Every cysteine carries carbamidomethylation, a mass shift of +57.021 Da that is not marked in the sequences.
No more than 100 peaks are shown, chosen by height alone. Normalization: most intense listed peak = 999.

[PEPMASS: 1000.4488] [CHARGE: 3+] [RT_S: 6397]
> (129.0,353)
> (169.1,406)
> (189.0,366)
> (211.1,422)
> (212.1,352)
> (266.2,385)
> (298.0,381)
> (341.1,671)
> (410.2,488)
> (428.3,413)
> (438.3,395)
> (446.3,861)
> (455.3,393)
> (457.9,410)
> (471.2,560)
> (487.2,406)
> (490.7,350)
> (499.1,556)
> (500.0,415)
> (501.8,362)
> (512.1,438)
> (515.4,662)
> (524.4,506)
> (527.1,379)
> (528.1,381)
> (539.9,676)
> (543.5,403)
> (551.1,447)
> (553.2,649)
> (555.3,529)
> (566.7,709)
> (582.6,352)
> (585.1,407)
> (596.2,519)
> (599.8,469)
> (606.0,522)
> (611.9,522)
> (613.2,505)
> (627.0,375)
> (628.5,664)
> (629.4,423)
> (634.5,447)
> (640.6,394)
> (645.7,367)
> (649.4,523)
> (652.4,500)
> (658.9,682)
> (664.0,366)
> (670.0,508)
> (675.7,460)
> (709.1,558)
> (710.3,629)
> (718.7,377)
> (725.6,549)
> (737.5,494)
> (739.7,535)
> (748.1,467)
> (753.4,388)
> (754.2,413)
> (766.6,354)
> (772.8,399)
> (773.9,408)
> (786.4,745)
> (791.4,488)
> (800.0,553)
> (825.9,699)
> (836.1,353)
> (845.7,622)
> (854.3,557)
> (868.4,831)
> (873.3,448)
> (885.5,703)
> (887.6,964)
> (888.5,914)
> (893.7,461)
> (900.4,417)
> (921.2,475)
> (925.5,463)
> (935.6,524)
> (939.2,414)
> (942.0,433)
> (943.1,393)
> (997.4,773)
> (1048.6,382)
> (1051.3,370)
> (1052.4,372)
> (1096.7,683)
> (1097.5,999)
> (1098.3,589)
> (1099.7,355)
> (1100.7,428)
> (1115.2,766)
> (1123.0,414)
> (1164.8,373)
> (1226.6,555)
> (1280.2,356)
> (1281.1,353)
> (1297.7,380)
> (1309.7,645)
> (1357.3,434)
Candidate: RADQGPQDEVEATQM[Oxidation]NDLTSAIS[Phospho]PSSR
Confidence: favoured, 65%
Not ruled out: RADQGPQDEVEATQM[Oxidation]NDLTSAISPS[Phospho]SR (outside chance, 15%); RADQGPQDEVEATQM[Oxidation]NDLTSAISPSS[Phospho]R (outside chance, 15%)
Protein: General amino acid permease AGP1 (AGP1, P25376)
Residues: 65-91
Measured neutral mass: 2998.325 Da
Marked peaks, assuming the first: y4 (446.3) | b4 (471.2) | y5 (613.2) | b7 (753.4) | y8-H3PO4 (786.4) | b8 (868.4) | b9 (997.4)

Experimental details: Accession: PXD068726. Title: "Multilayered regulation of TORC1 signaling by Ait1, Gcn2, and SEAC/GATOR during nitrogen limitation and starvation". The biological material was derived from Saccharomyces cerevisiae. Protein digestion was performed with trypsin. Mass spectrometer used: Orbitrap Fusion Lumos. Fragment m/z values are accurate only to about 0.5.